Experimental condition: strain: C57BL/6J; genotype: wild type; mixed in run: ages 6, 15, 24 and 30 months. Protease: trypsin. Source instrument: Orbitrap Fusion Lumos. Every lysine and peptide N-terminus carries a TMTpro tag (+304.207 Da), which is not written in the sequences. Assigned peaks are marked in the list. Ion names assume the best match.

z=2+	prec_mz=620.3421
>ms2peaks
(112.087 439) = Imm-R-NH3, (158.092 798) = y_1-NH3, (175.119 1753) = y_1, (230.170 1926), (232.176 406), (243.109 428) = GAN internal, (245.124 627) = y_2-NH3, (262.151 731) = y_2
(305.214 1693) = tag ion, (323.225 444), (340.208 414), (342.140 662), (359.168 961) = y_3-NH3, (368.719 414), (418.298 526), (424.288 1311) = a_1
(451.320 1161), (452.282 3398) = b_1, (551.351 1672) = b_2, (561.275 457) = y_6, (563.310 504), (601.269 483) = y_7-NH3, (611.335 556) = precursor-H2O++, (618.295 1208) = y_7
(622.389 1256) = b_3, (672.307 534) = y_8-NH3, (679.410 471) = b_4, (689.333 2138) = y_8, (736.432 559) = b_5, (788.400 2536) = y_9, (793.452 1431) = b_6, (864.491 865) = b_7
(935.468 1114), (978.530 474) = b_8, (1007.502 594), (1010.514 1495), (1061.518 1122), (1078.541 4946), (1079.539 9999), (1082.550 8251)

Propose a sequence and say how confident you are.
FVAGGGANSR
Probability correct: 0.99
Other possibilities: none

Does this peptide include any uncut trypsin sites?
No site was missed.